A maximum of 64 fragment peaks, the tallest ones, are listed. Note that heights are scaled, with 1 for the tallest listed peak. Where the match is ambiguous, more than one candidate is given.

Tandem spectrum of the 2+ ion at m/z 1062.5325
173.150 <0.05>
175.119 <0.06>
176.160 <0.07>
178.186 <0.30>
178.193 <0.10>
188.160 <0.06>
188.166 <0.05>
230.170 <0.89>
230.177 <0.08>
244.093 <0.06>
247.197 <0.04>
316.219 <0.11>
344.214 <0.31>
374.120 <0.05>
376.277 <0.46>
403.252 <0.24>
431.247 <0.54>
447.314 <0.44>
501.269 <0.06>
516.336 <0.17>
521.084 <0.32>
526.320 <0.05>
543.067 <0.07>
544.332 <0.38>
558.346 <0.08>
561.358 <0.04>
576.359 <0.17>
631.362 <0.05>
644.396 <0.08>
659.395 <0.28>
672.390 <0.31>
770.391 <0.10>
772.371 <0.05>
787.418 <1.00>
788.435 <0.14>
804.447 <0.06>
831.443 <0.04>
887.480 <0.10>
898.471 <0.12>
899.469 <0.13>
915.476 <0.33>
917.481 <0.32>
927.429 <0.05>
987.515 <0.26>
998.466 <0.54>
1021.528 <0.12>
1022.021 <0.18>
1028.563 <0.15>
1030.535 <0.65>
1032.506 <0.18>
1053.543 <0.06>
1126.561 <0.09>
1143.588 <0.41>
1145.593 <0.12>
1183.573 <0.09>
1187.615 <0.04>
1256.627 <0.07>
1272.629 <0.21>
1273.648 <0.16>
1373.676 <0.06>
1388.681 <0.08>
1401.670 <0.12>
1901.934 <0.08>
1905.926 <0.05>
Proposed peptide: [TMT6plex]-NSLQDQLDEEM[Oxidation]EAK[TMT6plex], almost certain
Elemental formula: C82[13C]8H148N20[15N]2O34S; Calculated monoisotopic mass: 2123.0458 Da; Share of listed intensity explained: 73%; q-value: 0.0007; From protein: Myosin-11 (MYH11, P35749); Protein positions: 1346-1359; Measured neutral mass: 2123.050 Da; Residues whose order the peaks leave open: none
Ions assigned: 230.170: whole tag, 244.093: int(QD), 316.219: a1, 344.214: b1, 374.120: int(DEE), 376.277: y1, 403.252: a2, 431.247: b2, 447.314: y2, 516.336: a3, 526.320: b3-H2O, 544.332: b3, 558.346: y3-H2O, 576.359: y3, 644.396: a4, 659.395: y4-CH4SO, 672.390: b4, 770.391: b5-NH3, 787.418: b5, 788.435: y5-CH4SO, 887.480: a6, 915.476: b6, 917.481: y6-CH4SO, 1028.563: b7, 1030.535: p-CH4SO(2+), 1032.506: y7-CH4SO, 1126.561: b8-NH3, 1143.588: b8, 1145.593: y8-CH4SO, 1272.629: b9, 1273.648: y9-CH4SO, 1373.676: a10, 1388.681: y10-CH4SO, 1401.670: b10

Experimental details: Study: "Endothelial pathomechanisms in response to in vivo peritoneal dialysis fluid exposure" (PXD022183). Organism: Homo sapiens. Protein digestion was performed with trypsin. The measurements used Q Exactive as the mass spectrometer and HCD for fragmentation.